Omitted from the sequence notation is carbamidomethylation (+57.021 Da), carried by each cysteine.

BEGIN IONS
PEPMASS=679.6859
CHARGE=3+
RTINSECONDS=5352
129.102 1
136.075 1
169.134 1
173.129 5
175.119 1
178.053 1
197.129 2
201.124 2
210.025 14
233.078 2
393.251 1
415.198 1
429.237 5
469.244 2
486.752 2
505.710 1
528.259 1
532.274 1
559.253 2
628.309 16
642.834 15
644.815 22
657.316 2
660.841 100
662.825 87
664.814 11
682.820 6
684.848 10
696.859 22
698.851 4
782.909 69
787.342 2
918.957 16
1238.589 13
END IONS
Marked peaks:
  175.119 y1 +R
  429.237 y6++
  486.752 y7++ +D
  628.309 y10++ +PAD
  684.848 y11++ +L
  782.909 y13++ +PV
  918.957 y16++ +NGT
  201.124 b2 +TV
  1238.589 y10-NH3
  173.129 a2
  136.075 imm. Y
Candidate: TVNGTPVLPADDLRYYSR
Chance of being right: 0.90
Theoretical neutral mass: 2036.0327 Da | Error: +1.6 ppm | Matched intensity: 32% | Bonds covered: 7 of 17 | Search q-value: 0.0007 | Protein match: Uncharacterized protein (CHLRE_16g685400v5, A8ISA5) | Location: 248-265 | Taxon: Chlamydomonas reinhardtii

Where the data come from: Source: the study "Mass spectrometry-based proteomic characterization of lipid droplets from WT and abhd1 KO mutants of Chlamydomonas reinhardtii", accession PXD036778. Sample organism: Chlamydomonas reinhardtii. Sample details: material: isolated lipid droplets; treatment: nitrogen starvation; genotype: wild type. The proteins were cleaved with trypsin. Instrument: Q Exactive HF.